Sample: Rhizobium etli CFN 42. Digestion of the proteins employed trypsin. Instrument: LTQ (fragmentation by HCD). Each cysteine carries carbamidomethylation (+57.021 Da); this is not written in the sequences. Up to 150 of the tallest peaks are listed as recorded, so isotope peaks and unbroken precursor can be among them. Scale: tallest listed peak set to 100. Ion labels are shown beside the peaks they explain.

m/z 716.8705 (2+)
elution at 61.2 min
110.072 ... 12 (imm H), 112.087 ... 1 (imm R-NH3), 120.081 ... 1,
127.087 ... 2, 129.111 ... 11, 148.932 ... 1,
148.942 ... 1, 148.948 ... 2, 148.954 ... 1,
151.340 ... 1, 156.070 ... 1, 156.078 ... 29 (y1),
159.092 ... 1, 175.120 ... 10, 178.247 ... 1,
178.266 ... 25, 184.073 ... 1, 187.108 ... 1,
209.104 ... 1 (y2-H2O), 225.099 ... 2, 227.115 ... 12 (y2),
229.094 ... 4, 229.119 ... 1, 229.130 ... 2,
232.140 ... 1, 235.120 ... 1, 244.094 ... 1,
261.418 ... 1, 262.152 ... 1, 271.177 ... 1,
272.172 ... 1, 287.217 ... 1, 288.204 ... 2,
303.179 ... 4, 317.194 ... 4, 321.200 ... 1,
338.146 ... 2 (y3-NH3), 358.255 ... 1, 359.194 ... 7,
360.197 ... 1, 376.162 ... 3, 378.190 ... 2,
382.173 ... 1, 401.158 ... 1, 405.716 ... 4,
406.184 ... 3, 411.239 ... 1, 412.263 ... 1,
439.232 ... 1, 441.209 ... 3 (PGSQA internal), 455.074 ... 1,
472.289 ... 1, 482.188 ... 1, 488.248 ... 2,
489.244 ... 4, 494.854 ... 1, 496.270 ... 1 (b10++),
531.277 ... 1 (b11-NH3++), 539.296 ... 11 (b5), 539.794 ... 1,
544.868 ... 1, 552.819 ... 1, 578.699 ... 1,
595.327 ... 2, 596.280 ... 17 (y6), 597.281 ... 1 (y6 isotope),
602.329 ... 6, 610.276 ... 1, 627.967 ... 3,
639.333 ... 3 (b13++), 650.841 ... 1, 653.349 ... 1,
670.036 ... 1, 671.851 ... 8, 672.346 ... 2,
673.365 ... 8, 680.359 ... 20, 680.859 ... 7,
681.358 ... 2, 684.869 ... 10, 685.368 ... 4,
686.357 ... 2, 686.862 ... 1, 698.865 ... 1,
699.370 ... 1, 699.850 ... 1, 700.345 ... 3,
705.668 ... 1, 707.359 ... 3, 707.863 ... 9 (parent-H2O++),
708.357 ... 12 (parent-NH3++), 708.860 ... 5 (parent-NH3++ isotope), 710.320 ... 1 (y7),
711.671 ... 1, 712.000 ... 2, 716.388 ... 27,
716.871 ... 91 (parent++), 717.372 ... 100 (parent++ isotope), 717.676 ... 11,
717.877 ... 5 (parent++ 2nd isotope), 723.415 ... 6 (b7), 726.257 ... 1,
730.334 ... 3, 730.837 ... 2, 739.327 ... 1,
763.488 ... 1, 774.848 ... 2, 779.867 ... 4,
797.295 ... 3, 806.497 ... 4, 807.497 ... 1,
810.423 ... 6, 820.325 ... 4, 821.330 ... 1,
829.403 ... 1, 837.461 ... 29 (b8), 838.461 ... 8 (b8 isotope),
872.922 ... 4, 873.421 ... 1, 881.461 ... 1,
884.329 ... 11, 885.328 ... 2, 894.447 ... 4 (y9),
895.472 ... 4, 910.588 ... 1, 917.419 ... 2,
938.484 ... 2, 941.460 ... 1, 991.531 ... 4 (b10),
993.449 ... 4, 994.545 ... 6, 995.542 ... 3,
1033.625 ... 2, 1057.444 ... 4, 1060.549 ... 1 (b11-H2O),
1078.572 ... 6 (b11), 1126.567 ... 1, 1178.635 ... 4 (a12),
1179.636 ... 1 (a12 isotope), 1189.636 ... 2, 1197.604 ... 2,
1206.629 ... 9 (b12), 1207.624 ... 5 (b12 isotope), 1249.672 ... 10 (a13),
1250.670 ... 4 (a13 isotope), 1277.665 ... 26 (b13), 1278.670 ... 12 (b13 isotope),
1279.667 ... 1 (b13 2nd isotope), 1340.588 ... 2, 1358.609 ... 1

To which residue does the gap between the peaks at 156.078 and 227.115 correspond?
The two peaks differ by 71.037; this matches alanine (A), residue mass 71.037.

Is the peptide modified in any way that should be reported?
Nope.

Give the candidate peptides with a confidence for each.
* RLGPDALNPGSQAH (prob. 99%)

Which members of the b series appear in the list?
b5, b7, b8, b10, b11, b12 and b13.

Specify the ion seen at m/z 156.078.
For m/z 156.078, the assignment is y1: the last residue (H), charge 1+.